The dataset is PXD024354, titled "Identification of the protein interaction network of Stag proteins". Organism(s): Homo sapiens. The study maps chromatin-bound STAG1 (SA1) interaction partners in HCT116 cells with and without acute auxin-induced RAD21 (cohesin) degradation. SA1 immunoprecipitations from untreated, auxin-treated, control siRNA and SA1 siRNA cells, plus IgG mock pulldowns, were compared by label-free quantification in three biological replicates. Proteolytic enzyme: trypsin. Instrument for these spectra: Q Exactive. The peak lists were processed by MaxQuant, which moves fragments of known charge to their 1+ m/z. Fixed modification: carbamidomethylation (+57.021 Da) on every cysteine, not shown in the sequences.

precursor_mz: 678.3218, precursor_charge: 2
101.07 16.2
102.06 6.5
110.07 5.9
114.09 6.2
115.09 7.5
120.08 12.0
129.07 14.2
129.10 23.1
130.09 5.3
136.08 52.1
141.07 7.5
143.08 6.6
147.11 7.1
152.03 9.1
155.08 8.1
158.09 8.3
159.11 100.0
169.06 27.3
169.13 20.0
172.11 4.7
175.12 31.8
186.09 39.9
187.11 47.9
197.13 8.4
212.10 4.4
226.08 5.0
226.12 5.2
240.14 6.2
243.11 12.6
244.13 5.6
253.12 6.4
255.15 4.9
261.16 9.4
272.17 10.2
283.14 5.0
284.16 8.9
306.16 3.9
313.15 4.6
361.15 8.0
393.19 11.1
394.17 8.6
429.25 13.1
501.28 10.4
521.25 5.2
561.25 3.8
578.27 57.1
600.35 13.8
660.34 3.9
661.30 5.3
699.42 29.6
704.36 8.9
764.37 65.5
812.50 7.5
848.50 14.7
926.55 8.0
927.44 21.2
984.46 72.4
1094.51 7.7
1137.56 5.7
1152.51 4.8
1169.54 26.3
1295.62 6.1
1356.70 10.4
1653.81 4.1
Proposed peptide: SVGQGYSVGQSMR (almost certain, 99%)
PTMs: none | Molecular formula: C55H90N18O20S | Calculated mass: 1354.6299 Da | Precursor error: -0.7 ppm | Cleavages seen: 10 of 12 | Protein: Activity-dependent neuroprotector homeobox protein (ADNP, Q9H2P0) | Stretches of unproven order: S1-V2, S7-V8
Peak labels:
  101.07 immonium Q
  136.08 immonium Y
  158.09 y1-NH3
  159.11 a2
  175.12 y1
  186.09 internal-GQ
  187.11 b2
  226.12 b3-H2O
  243.11 internal-GQG
  244.13 b3
  306.16 y2
  393.19 y3
  521.25 y4
  561.25 y5-NH3
  578.27 y5
  661.30 b7-H2O
  764.37 y7
  927.44 y8
  984.46 y9
  1094.51 y10-H2O
  1152.51 y11-NH3
  1169.54 y11